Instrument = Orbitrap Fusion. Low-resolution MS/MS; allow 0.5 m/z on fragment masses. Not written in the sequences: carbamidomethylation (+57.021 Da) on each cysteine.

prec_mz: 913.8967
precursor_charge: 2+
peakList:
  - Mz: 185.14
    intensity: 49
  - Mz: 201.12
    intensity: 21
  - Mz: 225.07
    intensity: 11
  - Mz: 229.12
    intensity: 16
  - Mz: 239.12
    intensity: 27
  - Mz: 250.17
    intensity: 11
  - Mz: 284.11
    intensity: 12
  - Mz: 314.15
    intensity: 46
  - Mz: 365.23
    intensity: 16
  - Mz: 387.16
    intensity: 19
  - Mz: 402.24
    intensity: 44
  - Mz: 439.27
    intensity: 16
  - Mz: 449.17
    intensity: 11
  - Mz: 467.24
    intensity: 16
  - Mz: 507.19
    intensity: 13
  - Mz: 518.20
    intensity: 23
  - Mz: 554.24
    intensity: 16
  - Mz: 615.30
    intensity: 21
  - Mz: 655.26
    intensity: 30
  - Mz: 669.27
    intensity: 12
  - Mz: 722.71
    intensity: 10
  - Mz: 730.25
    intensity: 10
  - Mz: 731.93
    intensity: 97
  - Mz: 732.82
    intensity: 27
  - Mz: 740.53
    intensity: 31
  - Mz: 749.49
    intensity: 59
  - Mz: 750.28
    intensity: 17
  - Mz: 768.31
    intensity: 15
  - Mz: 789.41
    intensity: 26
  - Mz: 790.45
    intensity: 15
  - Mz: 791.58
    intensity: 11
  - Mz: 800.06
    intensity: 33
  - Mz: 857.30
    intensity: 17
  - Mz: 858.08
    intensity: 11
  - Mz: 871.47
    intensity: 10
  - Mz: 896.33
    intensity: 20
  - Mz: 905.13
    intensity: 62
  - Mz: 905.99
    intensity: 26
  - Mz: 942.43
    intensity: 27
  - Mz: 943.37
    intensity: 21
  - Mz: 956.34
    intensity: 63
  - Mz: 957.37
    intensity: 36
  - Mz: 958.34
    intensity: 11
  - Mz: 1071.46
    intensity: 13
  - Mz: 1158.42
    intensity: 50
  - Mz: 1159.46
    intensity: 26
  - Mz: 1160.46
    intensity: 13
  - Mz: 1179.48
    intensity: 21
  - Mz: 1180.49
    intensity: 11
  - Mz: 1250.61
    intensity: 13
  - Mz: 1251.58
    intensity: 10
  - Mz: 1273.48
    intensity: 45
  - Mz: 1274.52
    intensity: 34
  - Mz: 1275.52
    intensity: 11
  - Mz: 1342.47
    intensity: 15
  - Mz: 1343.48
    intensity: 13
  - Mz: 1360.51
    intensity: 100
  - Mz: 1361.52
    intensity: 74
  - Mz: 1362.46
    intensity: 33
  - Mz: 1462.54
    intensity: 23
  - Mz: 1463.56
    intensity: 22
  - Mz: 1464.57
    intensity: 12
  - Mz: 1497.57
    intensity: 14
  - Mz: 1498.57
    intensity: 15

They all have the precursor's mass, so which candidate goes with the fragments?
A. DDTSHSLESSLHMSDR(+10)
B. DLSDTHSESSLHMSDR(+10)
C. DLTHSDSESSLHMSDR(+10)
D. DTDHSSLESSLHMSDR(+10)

Pick C, DLTHSDSESSLHMSDR(+10).

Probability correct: 99%
Fragment assignments:
185.14  y1
387.16  y3
518.20  y4
655.26  y5
768.31  y6
942.43  y8
1071.46  y9
1158.42  y10
1273.48  y11
1360.51  y12
1497.57  y13
749.49  y13^2
800.06  y14^2
229.12  b2
467.24  b4
554.24  b5
669.27  b6
449.17  b4-18
201.12  a2
439.27  a4
857.30  a8
905.13  p-18^2
1159.46  y10 M+1
1274.52  y11 M+1
1361.52  y12 M+1
1498.57  y13 M+1